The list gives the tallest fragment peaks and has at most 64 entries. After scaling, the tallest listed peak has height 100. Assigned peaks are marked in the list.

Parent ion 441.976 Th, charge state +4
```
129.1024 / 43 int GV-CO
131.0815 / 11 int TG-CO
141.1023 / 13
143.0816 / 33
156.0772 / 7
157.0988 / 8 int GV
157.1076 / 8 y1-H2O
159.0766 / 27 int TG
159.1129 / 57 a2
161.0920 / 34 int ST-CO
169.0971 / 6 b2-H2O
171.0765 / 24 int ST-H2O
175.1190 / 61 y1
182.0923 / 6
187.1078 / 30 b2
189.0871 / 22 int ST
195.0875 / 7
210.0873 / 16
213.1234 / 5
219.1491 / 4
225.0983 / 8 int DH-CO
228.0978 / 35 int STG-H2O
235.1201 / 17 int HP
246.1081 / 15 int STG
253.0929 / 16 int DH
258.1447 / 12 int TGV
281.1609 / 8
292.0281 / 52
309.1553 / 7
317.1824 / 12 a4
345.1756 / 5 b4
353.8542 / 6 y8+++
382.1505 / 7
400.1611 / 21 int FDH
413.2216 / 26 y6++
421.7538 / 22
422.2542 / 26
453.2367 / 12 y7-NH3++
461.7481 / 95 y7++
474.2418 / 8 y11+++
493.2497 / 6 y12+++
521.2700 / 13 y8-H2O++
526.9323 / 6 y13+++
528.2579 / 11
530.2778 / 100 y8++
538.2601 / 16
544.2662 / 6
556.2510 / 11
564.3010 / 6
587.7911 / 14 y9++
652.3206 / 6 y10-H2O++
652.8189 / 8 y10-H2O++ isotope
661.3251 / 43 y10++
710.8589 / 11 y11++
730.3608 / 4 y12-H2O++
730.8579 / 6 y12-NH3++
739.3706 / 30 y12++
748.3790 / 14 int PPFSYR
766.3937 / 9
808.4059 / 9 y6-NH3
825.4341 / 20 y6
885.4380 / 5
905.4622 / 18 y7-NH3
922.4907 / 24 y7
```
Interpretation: VSTGVFDHPPFSYRR
Probability: 0.99
Modifications: none; Molecular formula: C81H117N23O22; Matched intensity: 77%; Cleavages seen: 9 of 14; Observed mass: 1763.875 Da; Termini: one end was not made by the enzyme; Residues whose order the peaks leave open: V1-S2, P10-R14

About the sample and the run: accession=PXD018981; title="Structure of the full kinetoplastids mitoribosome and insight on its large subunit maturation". Organisms in this study: Leishmania tarentolae and Trypanosoma cruzi cruzi. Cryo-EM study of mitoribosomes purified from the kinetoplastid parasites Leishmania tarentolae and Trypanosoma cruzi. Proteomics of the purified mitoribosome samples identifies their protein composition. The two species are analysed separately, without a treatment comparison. Proteolysis: trypsin. The peptide ions were fragmented by HCD; the mass spectrometer was Q Exactive.